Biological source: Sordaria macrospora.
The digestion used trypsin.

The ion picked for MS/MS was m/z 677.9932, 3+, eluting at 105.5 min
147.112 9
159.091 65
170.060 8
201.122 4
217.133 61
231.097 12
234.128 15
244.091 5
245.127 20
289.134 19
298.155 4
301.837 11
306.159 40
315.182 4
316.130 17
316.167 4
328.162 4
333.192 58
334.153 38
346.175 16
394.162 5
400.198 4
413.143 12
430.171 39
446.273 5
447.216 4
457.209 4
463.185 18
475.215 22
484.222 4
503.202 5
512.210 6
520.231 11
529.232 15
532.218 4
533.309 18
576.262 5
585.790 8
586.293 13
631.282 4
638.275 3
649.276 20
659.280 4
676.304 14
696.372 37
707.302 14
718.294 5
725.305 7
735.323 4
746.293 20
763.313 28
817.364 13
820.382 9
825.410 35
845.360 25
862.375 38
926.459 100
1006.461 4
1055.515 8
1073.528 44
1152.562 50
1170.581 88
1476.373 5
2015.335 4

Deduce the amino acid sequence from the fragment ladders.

Converting the precursor at m/z 677.9932 (3+) to neutral mass gives 2030.958 Da.

y series, C-terminal residue first, counted from water plus a proton (19.018):
y1 147.112: +128.094 = K
y2 333.192: +186.080 = W
y3 446.273: +113.081 = L/I
y4 533.309: +87.036 = S
y5 696.372: +163.063 = Y
y6 825.410: +129.038 = E
y7 926.459: +101.049 = T
y8 1073.528: +147.069 = F
y9 1170.581: +97.053 = P
Subtract the last y ion from the whole peptide (MH+): 861.38 = residues not identified by this step

b series, read from the N-terminus, beginning at a proton (1.007):
b2 334.153: +333.146 = a gap, perhaps F + W
b3 520.231: +186.078 = W
b4 649.276: +129.045 = E
b5 763.313: +114.037 = N
b6 862.375: +99.062 = V

Result: <gap 333.146>WENVPFTEYSLWK, incomplete where a mass is shown. L = Leu or Ile.

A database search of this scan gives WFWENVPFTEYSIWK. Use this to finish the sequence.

Gap 333.146 -> WF (333.148)
The whole peptide comes to 2030.957 Da, against 2030.958 measured.

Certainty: firm, 99%
Peak labels: y1 (147.112); y2 (333.192); y3 (446.273); y4 (533.309); y5 (696.372); y6 (825.410); y7 (926.459); y8 (1073.528); y9 (1170.581); y9^2+ (585.790); b2 (334.153); b3 (520.231); b4 (649.276); b5 (763.313); b6 (862.375); y2-H2O (315.182); y2-NH3 (316.167); y8-H2O (1055.515); y9-H2O (1152.562); b5-NH3 (746.293); b6-NH3 (845.360); a2 (306.159); a5 (735.323); int(SI) (201.122); int(PF-CO) (217.133); int(TE) (231.097); int(EN) (244.091); int(PF) (245.127); int(WE) (316.130); int(PFT-H2O) (328.162); int(PFT) (346.175); int(TEY) (394.162); int(WEN) (430.171); int(PFTE) (475.215); int(PFTEY) (638.275); Imm-W (159.091)